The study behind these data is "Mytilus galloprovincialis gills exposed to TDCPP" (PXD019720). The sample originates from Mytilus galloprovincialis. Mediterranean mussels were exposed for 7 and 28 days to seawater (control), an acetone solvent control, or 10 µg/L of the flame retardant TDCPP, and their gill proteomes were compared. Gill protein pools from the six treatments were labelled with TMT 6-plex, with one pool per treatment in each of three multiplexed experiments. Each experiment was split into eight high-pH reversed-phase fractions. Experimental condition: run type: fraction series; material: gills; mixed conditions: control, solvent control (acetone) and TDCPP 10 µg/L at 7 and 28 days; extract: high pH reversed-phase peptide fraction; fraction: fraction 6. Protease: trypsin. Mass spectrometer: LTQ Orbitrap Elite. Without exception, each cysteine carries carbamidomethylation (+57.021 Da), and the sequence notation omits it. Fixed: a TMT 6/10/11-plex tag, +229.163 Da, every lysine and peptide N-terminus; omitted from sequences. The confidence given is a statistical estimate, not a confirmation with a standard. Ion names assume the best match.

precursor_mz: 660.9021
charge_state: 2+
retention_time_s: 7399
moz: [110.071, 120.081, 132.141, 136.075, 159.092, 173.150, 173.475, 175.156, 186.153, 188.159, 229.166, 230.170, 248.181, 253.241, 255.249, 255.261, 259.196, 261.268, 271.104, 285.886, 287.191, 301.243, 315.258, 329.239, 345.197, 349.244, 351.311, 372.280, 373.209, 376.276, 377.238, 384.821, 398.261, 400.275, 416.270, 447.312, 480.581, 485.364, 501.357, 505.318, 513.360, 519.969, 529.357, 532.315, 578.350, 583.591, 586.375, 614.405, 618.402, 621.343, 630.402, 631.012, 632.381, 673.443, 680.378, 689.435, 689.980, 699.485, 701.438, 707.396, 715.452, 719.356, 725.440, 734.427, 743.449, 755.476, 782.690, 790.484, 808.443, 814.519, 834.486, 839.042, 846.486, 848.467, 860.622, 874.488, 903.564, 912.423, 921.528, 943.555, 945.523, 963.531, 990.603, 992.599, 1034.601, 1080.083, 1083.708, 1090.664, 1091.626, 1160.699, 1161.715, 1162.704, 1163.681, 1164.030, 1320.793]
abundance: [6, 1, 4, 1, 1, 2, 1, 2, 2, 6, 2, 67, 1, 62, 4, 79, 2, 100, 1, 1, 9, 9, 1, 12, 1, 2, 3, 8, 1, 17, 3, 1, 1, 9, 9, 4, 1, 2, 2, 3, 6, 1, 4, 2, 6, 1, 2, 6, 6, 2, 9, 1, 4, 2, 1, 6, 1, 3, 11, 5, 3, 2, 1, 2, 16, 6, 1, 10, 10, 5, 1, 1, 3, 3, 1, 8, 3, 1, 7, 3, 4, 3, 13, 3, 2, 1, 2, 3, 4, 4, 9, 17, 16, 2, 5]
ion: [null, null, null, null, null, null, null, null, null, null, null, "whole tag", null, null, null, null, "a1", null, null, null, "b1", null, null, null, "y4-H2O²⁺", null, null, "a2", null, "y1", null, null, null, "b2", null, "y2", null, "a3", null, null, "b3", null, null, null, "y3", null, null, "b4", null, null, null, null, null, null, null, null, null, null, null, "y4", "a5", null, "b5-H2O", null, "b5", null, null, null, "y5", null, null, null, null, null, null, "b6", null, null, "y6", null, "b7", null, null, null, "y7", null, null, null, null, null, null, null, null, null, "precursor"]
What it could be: {"GILTEMAK": 0.99}
Mods: only the fixed ones
Molecular formula: C53[13C]8H107N11[15N]2O16S
Calculated mass: 1319.7889 Da
Mass error: +0.6 ppm
Intensity explained: 28%
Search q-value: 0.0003
Measured neutral mass: 1319.790 Da
Residues the ladder does not order: none